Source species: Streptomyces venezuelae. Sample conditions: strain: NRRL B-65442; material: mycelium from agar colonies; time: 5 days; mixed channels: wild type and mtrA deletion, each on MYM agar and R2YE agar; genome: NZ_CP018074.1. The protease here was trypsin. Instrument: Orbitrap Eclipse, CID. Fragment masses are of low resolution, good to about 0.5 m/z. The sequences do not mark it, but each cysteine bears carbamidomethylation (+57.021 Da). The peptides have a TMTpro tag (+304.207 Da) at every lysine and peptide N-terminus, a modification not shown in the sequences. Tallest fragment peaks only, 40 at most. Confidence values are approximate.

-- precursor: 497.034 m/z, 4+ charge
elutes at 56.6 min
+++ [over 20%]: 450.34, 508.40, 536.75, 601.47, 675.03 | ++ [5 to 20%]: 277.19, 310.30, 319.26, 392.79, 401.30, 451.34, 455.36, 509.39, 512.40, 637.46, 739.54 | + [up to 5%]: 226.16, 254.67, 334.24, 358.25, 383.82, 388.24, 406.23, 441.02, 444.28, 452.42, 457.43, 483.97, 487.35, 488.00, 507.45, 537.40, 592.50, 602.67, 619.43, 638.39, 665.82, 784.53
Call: DGKYEFEGK [confident, 99%]
PTMs: only the fixed ones
Calculated mass: 1984.1087 Da
Intensity explained: 66%
Cleavages seen: 5 of 8
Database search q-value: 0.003
Source protein: Enolase (eno, A0A5P2AUT9)
Protein positions: 253-261
Protein's organism: Streptomyces venezuelae
Measured neutral mass: 1984.107 Da
Residues the ladder does not order: D1-K3, G8-K9
Assignments:
254.67 → y2^2+
319.26 → y3^2+
383.82 → y4-H2O^2+
392.79 → y4^2+
455.36 → b3^2+
508.40 → y2
509.39 → y2 iso1
536.75 → b4^2+
592.50 → b5-H2O^2+
601.47 → b5^2+
637.46 → y3
638.39 → y3 iso1
675.03 → b6^2+
739.54 → b7^2+
784.53 → y4